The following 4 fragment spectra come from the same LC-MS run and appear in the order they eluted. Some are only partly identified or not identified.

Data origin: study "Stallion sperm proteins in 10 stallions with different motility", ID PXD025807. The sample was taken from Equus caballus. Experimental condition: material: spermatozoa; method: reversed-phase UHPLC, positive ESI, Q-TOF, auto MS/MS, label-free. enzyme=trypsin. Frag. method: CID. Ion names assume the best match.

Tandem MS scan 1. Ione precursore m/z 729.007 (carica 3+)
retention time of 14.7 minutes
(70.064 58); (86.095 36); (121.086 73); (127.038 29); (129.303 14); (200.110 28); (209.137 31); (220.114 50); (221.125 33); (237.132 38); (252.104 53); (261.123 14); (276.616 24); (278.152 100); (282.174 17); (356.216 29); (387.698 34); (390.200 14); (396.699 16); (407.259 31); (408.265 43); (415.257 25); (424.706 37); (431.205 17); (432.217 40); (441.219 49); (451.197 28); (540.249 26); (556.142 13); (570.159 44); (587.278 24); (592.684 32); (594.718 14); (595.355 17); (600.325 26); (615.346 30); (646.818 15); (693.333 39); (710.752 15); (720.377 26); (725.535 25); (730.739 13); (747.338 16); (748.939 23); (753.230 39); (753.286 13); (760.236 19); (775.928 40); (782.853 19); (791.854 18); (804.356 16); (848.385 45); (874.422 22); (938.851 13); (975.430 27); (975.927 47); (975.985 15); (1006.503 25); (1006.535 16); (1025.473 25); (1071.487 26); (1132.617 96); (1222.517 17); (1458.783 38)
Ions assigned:
* 278.152 = y2 +MK
* 432.217 = y8++
* 237.132 = b2 +HV
* 693.333 = b7
* 396.699 = b8++ +V
* 540.249 = b11++ +TAD
* 261.123 = y2-NH3
* 387.698 = b8-H2O++
* 209.137 = a2
* 86.095 = L/I immonium
Match: HVGDLGNVTADENGKADVDMK
Assignment confidence: 0.90
PTMs: none; Bonds covered: 6 of 20; Observed mass: 2183.999 Da; Order not shown by the fragments: H1-V2, G3-N7, T9-D11, E12-N13, G14-D19, M20-K21

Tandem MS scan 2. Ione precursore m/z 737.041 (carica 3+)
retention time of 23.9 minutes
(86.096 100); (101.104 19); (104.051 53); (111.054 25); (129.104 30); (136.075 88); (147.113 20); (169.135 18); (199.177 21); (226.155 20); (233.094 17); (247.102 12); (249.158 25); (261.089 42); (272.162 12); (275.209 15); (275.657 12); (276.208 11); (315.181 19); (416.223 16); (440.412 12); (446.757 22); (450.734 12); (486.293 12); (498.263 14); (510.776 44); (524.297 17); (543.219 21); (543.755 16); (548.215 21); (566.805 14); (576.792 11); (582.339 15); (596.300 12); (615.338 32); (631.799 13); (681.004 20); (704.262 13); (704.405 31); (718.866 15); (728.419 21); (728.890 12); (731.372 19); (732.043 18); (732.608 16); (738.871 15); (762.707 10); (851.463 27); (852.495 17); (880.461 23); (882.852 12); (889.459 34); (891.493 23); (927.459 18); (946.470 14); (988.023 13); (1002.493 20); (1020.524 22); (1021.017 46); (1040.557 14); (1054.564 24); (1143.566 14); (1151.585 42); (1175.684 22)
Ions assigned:
* 147.113 = y1 +K
* 275.209 = y2 +K
* 615.338 = y5 +ENP
* 728.419 = y6 +L
* 891.493 = y7 +Y
* 1020.524 = y8 +E
* 510.776 = y8++
* 1151.585 = y9 +M
* 272.162 = b3 +GIT
* 129.104 = y1-H2O
* 738.871 = y12-H2O++
* 927.459 = b8-H2O
* 1040.557 = b9-H2O
* 731.372 = p-NH3+++
* 86.096 = L/I immonium
* 104.051 = M immonium
* 136.075 = Y immonium
Match: GITWKEETLMEYLENPKK
Assignment confidence: 0.90
PTMs: none; Bonds covered: 8 of 17; Observed mass: 2208.101 Da; Order not shown by the fragments: G1-T3, W4-L9, E14-P16

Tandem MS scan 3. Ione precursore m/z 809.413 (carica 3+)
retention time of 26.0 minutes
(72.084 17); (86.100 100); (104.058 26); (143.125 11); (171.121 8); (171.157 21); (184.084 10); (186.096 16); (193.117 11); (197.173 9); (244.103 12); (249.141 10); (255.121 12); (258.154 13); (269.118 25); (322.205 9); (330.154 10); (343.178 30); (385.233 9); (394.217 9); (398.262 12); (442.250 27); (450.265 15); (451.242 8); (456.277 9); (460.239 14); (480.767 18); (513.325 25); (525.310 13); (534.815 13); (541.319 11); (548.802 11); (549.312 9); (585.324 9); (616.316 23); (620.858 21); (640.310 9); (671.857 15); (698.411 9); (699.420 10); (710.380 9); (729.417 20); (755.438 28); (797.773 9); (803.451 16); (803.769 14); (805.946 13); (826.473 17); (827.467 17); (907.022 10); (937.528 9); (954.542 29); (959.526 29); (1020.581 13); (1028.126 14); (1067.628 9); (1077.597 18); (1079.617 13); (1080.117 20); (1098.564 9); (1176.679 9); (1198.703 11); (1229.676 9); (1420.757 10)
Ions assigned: nothing assigned
Match: no confident match
Observed mass: 2425.217 Da

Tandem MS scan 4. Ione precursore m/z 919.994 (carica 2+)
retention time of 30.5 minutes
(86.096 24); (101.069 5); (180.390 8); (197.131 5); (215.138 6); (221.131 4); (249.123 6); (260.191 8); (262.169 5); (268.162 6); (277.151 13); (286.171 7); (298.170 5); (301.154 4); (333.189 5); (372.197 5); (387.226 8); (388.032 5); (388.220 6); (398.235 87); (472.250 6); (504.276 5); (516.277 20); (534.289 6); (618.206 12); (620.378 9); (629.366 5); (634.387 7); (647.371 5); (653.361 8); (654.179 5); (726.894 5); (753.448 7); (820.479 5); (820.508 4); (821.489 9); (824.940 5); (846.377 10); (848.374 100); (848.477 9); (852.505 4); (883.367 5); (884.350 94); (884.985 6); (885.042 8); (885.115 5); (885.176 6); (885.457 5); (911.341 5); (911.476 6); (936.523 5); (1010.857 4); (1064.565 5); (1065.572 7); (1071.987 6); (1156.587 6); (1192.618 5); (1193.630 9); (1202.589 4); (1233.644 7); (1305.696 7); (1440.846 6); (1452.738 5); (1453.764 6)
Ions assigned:
* 260.191 = y2 +LK
* 634.387 = y5 +LNF
* 820.479 = y7 +SV
* 1064.565 = y9 +ED
* 1192.618 = y10 +Q
* 1305.696 = y11 +I
* 653.361 = y11++
* 1452.738 = y12 +F
* 726.894 = y12++
* 286.171 = b3 +ATI
* 387.226 = b4 +T
* 534.289 = b5 +F
* 647.371 = b6 +I
* 504.276 = y4-NH3
* 824.940 = y14-H2O++
* 268.162 = b3-H2O
* 516.277 = b5-H2O
* 629.366 = b6-H2O
* 911.476 = p-NH3++
* 86.096 = L/I immonium
* 101.069 = Q immonium
Match: ATITFIQEDSVLNFLK
Assignment confidence: 0.90
PTMs: none; Bonds covered: 8 of 15; Observed mass: 1837.973 Da; Order not shown by the fragments: A1-I3, E8-D9, S10-V11, L12-F14, L15-K16